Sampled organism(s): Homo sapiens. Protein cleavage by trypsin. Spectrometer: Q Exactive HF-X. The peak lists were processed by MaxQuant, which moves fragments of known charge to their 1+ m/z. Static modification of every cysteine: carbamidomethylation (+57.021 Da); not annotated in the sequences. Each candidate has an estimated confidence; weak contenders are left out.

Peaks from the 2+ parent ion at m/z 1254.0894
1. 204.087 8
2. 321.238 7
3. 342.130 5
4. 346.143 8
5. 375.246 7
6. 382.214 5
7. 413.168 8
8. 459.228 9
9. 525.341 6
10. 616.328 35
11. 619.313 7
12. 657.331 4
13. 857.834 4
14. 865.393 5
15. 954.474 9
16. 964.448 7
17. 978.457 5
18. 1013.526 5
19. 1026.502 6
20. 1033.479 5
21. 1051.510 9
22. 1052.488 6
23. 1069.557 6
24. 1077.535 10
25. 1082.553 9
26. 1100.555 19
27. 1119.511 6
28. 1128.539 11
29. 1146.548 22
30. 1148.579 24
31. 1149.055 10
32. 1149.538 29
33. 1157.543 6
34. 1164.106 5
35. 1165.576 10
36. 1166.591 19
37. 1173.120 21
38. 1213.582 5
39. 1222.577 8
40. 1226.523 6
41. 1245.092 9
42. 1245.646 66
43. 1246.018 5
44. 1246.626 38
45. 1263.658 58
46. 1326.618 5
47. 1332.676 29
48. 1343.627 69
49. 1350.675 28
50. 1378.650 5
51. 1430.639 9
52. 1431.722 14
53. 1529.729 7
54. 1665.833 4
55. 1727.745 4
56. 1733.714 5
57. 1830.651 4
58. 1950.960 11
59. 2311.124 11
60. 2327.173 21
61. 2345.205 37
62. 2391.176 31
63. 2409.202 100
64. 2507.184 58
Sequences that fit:
* IPM(ox)TPTSSFVS(ph)PPPPTASPHSNR(+6) (uncertain)
* IPM(ox)TPTSSFVSPPPPTAS(ph)PHSNR(+6) (uncertain)
The doubt is over which residue is modified.
Protein match: Interferon regulatory factor 2-binding protein 2 (IRF2BP2, Q7Z5L9)
Location: 389-411
Species: Homo sapiens
Neutral mass: 2506.164 Da
Fragment annotation (best match):
- 382.214: y3
- 616.328: y5
- 1069.557: y10
- 1166.591: y11
- 1263.658: y12
- 1430.639: y13
- 1529.729: y14
- 459.228: b4
- 657.331: b6
- 978.457: b9
- 1077.535: b10
- 954.474: y9-H2O
- 1148.579: y11-H2O
- 1245.646: y12-H2O
- 1246.626: y12-NH3
- 1332.676: y13-H3PO4
- 1665.833: y16-H3PO4
- 1950.960: y19-H3PO4
- 1026.502: y20-H3PO4^2
- 1146.548: b11-H3PO4
- 1226.523: b11-H2O
- 1245.092: parent-H2O^2
- 2507.184: parent
- 346.143: internal-PM(ox)T
- 619.313: internal-PTSSFV